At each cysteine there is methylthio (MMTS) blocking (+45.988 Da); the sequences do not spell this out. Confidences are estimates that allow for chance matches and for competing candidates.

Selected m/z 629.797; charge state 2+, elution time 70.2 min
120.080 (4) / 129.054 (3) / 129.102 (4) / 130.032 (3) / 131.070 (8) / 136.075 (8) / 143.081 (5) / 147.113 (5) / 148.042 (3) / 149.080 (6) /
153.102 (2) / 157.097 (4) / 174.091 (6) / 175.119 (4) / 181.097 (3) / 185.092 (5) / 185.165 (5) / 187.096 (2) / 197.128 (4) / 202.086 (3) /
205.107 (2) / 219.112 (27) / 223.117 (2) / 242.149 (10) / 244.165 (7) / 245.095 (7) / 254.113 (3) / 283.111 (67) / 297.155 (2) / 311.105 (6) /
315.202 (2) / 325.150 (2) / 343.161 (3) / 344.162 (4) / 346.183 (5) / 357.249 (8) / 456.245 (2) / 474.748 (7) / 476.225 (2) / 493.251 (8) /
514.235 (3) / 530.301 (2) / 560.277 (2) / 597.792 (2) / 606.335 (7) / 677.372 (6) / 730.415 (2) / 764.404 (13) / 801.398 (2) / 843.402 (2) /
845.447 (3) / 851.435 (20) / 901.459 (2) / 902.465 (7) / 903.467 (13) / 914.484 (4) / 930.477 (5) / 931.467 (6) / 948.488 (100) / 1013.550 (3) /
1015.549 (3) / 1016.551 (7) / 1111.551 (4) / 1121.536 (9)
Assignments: 175.119 y1, 346.183 y3, 493.251 y4, 606.335 y5, 677.372 y6, 764.404 y7, 851.435 y8, 948.488 y9, 474.748 y9^2+, 1111.551 y10, 311.105 b2, 476.225 y4-NH3, 930.477 y9-H2O, 931.467 y9-NH3, 344.162 b3-CH4SO, 283.111 a2, 157.097 internal-PS-CO, 185.092 internal-PS, 343.161 internal-PSSA, 456.245 internal-PSSAL, 120.080 imm(F), 136.075 imm(Y)
Peptide: M[+15.9949]YPSSALFGNR
Confidence: confident, 99%
Mods: oxidation on M1
Molecular formula: C55H83N15O17S
Monoisotopic mass: 1257.5812 Da
Measured neutral mass: 1257.579 Da
Order taken from the database: G9-N10

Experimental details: Sample origin: Marchantia polymorpha. Cleaved with trypsin. Mass spectrometer Orbitrap Exploris 480, fragmentation HCD.